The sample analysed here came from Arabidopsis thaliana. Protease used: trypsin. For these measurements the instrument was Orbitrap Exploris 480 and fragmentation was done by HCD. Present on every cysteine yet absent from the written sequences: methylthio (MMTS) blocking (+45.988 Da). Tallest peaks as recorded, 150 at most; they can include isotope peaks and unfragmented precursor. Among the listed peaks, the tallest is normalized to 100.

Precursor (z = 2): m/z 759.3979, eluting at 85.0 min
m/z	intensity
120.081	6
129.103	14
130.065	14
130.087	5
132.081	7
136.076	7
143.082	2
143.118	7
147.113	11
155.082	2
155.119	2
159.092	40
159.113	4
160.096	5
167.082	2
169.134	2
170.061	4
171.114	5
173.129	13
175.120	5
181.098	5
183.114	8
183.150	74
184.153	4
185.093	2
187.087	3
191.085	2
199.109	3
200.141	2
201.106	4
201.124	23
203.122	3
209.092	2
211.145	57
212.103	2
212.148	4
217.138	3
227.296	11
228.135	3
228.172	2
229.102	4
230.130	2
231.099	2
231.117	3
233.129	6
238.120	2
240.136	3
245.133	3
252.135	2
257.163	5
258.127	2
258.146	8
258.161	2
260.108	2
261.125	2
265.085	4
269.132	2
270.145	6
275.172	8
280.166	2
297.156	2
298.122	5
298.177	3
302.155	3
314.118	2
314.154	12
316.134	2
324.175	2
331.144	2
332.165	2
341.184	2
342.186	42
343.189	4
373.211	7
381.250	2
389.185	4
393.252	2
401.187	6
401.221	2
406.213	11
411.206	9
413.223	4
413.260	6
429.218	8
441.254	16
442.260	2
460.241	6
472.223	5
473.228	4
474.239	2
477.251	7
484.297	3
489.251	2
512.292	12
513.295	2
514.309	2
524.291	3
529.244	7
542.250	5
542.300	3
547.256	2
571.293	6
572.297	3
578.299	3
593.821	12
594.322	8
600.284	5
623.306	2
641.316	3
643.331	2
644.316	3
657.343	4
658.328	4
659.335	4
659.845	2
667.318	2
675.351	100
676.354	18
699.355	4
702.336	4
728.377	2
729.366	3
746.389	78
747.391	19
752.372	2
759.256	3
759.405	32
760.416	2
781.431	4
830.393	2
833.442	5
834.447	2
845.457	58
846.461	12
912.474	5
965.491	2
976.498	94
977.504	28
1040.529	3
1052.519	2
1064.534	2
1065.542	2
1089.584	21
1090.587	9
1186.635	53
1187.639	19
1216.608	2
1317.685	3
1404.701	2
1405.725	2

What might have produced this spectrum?
ISMPIMVAPTAMQK, firm

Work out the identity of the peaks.
129.103: y1-H2O | 130.087: y1-NH3 | 143.118: internal VA-CO | 147.113: y1 | 171.114: internal VA | 173.129: a2 | 181.098: internal PT-H2O | 183.114: b2-H2O | 183.150: internal PI-CO | 184.153: internal PI-CO M+1 | 199.109: internal PT | 201.106: internal MP-CO | 201.124: b2 | 203.122: internal MV-CO | 211.145: internal PI | 212.148: internal PI M+1 | 217.138: internal IM-CO | 229.102: internal MP | 231.117: internal MV | 245.133: internal IM | 252.135: internal APT-H2O | 257.163: y2-H2O | 258.146: y2-NH3 | 260.108: internal MQ | 270.145: internal APT | 275.172: y2 | 298.122: internal SMP-H2O | 302.155: internal MVA | 314.154: b3-H2O | 316.134: internal SMP | 331.144: internal AMQ | 332.165: b3 | 341.184: internal APTA | 342.186: internal MPI | 343.189: internal MPI M+1 | 389.185: y3-NH3 | 401.187: internal PTAM | 401.221: a4 | 406.213: y3 | 411.206: b4-H2O | 429.218: b4 | 441.254: internal PIMV | 442.260: internal PIMV M+1 | 473.228: internal MPIM | 477.251: y4 | 512.292: internal PIMVA | 513.295: internal PIMVA M+1 | 514.309: a5 | 524.291: b5-H2O | 529.244: internal PTAMQ | 542.300: b5 | 578.299: y5 | 593.821: y11²⁺ | 594.322: y11²⁺ M+1 | 657.343: y6-H2O | 658.328: y6-NH3 | 659.335: y12²⁺ | 675.351: y6 | 676.354: y6 M+1 | 728.377: y7-H2O | 729.366: y7-NH3 | 746.389: y7 | 747.391: y7 M+1 | 759.405: p²⁺ | 845.457: y8 | 846.461: y8 M+1 | 976.498: y9 | 977.504: y9 M+1 | 1089.584: y10 | 1090.587: y10 M+1 | 1186.635: y11 | 1187.639: y11 M+1 | 1317.685: y12 | 1404.701: y13

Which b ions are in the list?
b2, b3, b4 and b5.

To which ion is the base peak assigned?
What appears at m/z 675.351 is y6, namely the last 6 residues (PTAMQK), charge 1+.

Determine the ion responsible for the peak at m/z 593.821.
m/z 593.821 = y11²⁺; the last 11 residues (PIMVAPTAMQK), charge 2+.